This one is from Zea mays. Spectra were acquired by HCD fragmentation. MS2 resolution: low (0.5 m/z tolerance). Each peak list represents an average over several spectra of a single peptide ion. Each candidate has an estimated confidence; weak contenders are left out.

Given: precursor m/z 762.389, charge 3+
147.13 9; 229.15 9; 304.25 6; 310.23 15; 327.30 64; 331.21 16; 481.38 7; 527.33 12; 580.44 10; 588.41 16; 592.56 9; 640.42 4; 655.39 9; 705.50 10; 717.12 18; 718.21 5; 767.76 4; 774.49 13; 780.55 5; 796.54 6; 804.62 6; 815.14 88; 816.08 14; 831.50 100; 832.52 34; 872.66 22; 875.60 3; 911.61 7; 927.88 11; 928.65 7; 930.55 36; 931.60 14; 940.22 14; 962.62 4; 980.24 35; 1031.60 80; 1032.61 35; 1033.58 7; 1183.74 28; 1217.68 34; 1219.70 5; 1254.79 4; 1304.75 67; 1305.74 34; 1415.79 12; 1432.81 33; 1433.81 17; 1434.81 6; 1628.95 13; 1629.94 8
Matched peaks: [(304.25, "y2+ +ER"), (588.41, "y4+ +HF"), (774.49, "y6+ +VS"), (831.50, "y7+ +G"), (930.55, "y8+ +V"), (1031.60, "y9+ +T"), (1217.68, "y11+ +SV"), (1304.75, "y12+ +S"), (1432.81, "y13+ +Q"), (717.12, "y13++"), (1628.95, "y15+ +PV"), (815.14, "y15++"), (872.66, "y16++ +D"), (980.24, "y18++ +SQ"), (327.30, "b3+ +NLV"), (1254.79, "b12+"), (1415.79, "y13-NH3+"), (310.23, "b3-NH3+"), (640.42, "b6-NH3+"), (927.88, "y17-H2O++ or y17-NH3++"), (832.52, "y7+ M+1"), (931.60, "y8+ M+1"), (1032.61, "y9+ M+1"), (1305.74, "y12+ M+1"), (1433.81, "y13+ M+1"), (1629.94, "y15+ M+1")]
First choice: NLVSQDPVQSSVTVGVSHFER
How sure: 0.99
Modifications: none
Chemical formula: C98H157N29O34
Monoisotopic mass: 2284.1448 Da
Residues the ladder does not order: N1-V3, S4-Q5, P7-V8, S11-V12, V16-S17, H18-F19, E20-R21